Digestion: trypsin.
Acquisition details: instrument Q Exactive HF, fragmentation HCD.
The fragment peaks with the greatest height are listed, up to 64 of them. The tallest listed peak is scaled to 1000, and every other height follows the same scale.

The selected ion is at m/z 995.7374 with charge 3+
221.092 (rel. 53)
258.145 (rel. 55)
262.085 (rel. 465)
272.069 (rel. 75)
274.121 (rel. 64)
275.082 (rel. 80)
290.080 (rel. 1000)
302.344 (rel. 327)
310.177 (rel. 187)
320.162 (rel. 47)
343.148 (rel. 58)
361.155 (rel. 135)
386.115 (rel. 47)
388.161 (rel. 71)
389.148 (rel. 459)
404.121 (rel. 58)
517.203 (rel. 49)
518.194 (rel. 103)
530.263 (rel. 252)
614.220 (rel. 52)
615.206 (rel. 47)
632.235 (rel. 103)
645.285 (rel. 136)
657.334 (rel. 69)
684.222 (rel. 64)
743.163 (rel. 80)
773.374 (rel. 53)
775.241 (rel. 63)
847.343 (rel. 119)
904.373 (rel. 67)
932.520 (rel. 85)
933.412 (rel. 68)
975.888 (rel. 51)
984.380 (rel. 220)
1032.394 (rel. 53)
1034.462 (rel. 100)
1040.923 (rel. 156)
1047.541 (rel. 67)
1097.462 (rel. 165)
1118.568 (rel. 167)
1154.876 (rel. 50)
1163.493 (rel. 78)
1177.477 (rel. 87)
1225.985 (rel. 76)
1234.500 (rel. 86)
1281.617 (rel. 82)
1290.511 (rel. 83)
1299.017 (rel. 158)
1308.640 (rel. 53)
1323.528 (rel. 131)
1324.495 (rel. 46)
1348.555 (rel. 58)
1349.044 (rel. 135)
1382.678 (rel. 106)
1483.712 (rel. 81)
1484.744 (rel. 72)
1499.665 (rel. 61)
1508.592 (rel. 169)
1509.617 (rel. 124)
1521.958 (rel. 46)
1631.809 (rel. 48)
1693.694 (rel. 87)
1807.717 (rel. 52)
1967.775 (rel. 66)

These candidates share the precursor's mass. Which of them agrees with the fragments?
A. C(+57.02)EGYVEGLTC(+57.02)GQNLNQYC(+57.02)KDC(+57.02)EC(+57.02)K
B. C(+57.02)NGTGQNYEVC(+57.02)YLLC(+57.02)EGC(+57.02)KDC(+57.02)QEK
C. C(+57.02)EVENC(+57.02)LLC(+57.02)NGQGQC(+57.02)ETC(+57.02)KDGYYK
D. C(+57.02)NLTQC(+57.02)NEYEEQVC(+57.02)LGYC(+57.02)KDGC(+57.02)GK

Result: C, C(+57.02)EVENC(+57.02)LLC(+57.02)NGQGQC(+57.02)ETC(+57.02)KDGYYK. Matches (b and y ions) = 3 for A, 1 for B, 25 for C and 2 for D.

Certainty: 99%
Labelled peaks: 221.092 [internal GY], 262.085 [a2], 272.069 [b2-18], 274.121 [internal C(+57.02)L], 275.082 [internal NC(+57.02)], 290.080 [b2], 310.177 [y2], 361.155 [a3], 388.161 [internal NC(+57.02)L], 389.148 [b3], 404.121 [internal ENC(+57.02)], 517.203 [internal ENC(+57.02)L], 518.194 [b4], 530.263 [y4], 614.220 [b5-18], 615.206 [b5-17], 632.235 [b5], 645.285 [y5], 773.374 [y6], 775.241 [b6-17], 847.343 [y14^2], 904.373 [y15^2], 933.412 [y7], 975.888 [y16-17^2], 984.380 [y16^2], 1032.394 [y17-17^2], 1034.462 [y8], 1040.923 [y17^2], 1097.462 [y18^2], 1163.493 [y9], 1177.477 [y19^2], 1225.985 [y20-17^2], 1234.500 [y20^2], 1290.511 [y21-17^2], 1299.017 [y21^2], 1323.528 [y10], 1348.555 [y22^2], 1508.592 [y12], 1693.694 [y14], 1807.717 [y15], 1967.775 [y16]